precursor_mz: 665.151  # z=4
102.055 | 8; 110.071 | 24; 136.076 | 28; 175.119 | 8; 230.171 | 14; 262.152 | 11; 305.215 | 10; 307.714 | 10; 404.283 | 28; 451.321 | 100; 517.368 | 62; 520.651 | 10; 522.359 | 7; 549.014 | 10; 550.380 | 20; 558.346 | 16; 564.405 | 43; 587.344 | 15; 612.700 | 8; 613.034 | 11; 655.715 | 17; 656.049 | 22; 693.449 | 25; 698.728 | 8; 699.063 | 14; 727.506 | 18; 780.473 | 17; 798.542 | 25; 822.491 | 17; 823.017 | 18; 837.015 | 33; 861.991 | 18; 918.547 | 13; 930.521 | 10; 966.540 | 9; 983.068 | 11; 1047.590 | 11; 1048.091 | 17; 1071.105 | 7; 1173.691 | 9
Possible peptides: {"(+304.21)-VLPLAHSQRPVGLYEELK(+304.21)": "very strong, 99%"}
Modified residues: a TMTpro tag on the N-terminus and a TMTpro tag on K18
Matched intensity: 83%
Bonds covered: 11 of 17
Protein's organism: Mus musculus
Stretches of unproven order: P3-L4, S7-G12
Peak labels: 451.321 y1; 517.368 b2; 564.405 y2; 837.015 b13^2+; 136.076 Y immonium; 404.283 b1; 798.542 b5; 693.449 y3; 110.071 H immonium; 656.049 b15^3+ 13C; 861.991 y12^2+; 727.506 b4; 780.473 b12^2+; 1048.091 b16^2+ 13C; 655.715 b15^3+; 822.491 y4; 558.346 b13^3+; 699.063 b16^3+ 13C; 918.547 b14^2+; 983.068 b15^2+; 1047.590 b16^2+; 613.034 b14^3+ 13C; 520.651 b12^3+; 305.215 cleaved tag; 930.521 y13^2+; 698.728 b16^3+; 102.055 E immonium; 612.700 b14^3+; 1071.105 y16^2+

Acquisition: Origin (species): Mus musculus. The sample: material: heart. Protein digestion was performed with trypsin. Instrument: Orbitrap Fusion Lumos; fragmentation: HCD.